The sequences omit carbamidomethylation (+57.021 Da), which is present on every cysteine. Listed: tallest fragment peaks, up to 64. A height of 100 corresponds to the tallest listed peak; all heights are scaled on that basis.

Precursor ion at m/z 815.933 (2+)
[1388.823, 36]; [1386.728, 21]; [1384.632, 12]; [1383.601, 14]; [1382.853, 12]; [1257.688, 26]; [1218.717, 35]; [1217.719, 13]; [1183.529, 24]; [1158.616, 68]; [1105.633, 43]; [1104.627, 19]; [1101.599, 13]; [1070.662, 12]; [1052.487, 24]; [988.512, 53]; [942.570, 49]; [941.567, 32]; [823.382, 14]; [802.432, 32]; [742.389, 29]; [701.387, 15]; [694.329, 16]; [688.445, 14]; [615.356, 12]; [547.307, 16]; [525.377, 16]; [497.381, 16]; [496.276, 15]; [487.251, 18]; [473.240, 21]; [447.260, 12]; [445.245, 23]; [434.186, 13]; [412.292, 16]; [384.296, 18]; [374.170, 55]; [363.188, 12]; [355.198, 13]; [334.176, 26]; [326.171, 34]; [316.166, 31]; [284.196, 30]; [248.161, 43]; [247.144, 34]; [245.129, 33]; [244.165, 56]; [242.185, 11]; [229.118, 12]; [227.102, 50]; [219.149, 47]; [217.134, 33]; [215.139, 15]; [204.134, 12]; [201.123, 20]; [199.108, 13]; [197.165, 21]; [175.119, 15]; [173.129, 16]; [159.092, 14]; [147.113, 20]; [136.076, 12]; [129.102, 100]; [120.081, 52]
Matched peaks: 147.113 y(1)+ +K | 244.165 y(2)+ +P | 487.251 y(4)+ +NE | 701.387 y(6)+ +TI | 802.432 y(7)+ +T | 988.512 y(8)+ +W | 1101.599 y(9)+ +L | 1158.616 y(10)+ +G | 1257.688 y(11)+ +V | 1386.728 y(12)+ +E | 742.389 y(13)++ +P | 245.129 b(2)+ +FP | 374.170 b(3)+ +E | 473.240 b(4)+ +V | 129.102 y(1)-H2O+ | 355.198 y(3)-H2O+ | 217.134 a(2)+ | 445.245 a(4)+ | 326.171 internal PEV | 496.276 internal PEVGL | 120.081 Imm-F | 159.092 Imm-W
Plausible peptides:
* FPEVGLWTTINEPK (confidence 90%)
Modified residues: none
Theoretical neutral mass: 1629.8403 Da
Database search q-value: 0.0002
Order not fixed by the main ion series: T9-I10, N11-E12
Likely also present: KIGIIYPLAIALDTK (2+, m/z 815.00): 242.185 b(2)+ | 248.161 y(2)+ | 363.188 y(3)+ | 412.292 b(4)+ | 525.377 b(5)+ | 547.307 y(5)+ | 688.445 b(6)+ | 941.567 y(9)+ | 1104.627 y(10)+ | 1217.719 y(11)+

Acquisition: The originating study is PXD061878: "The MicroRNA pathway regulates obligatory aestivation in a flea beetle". Sample source (organism): Psylliodes chrysocephalus. The sample: material: whole body, adult females (pool of 4). Digest: trypsin. Run on Q Exactive, fragmented with HCD.